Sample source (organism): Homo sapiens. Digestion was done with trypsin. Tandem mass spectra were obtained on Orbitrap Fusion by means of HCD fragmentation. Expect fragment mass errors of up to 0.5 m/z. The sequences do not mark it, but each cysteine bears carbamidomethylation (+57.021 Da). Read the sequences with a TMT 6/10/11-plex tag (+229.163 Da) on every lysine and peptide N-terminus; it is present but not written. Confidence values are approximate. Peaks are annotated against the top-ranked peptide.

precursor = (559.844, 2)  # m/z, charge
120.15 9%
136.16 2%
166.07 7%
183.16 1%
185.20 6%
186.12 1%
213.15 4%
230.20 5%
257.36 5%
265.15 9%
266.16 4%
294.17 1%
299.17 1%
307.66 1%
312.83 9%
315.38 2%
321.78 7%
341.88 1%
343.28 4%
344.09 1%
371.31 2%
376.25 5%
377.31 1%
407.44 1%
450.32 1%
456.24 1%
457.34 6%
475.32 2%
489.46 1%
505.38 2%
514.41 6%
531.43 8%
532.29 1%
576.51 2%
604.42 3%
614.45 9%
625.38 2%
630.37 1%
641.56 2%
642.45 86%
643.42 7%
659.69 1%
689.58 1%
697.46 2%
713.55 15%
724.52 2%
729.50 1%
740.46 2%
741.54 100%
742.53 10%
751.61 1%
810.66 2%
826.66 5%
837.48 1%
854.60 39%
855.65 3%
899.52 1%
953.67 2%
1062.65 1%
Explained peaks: y1 166.07; y2 265.15; b1 343.28; b2 457.34; b3 514.41; b4 642.45; b5 741.54; b6 854.60; b7 953.67; b5-NH3 724.52; a1 315.38; a4 614.45; a5 713.55; a6 826.66; imm F 120.15; b4 M+1 643.42; b5 M+1 742.53; b6 M+1 855.65
Peptide call: LNGQVLVF
Confidence: very high, 99%
Chemical formula: C50[13C]4H88N11[15N]O13
Matched intensity: 76%
Bond coverage: 7 of 7
From protein: Splicing factor 3A subunit 1 (SF3A1, Q15459)
Cleavage: one end was not made by the enzyme